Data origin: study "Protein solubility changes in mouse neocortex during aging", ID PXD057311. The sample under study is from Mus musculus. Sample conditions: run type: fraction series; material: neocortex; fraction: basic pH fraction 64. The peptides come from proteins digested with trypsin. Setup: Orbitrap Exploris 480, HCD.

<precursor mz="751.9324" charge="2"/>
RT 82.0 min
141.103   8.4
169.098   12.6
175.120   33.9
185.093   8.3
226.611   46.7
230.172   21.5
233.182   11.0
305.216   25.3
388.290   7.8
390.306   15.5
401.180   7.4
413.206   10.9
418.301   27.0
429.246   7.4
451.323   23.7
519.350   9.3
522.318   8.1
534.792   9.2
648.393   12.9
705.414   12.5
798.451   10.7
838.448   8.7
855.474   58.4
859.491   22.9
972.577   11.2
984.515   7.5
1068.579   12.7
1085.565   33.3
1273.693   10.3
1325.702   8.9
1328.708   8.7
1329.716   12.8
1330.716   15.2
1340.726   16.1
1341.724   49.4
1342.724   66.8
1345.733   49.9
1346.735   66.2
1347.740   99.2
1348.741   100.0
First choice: [TMTpro]-ITEGPGLLNER, very high
Chemical formula: C59[13C]7H112N16[15N]2O21 | Share of listed intensity explained: 30% | From protein: Inactive serine protease PAMR1 (Pamr1, Q8BU25) | Protein positions: 293-303 | Organism: Mus musculus | Neutral mass: 1501.850 Da | Order taken from the database: P5-G6, L8-E10
Fragment matches: y(1) = 175.120, y(7) = 798.451, y(8) = 855.474, y(9) = 984.515, y(10) = 1085.565, b(1) = 418.301, b(2) = 519.350, b(3) = 648.393, b(4) = 705.414, b(6) = 859.491, b(7) = 972.577, y(3)-17 = 401.180, y(8)-17 = 838.448, a(1) = 390.306, intact tag = 305.216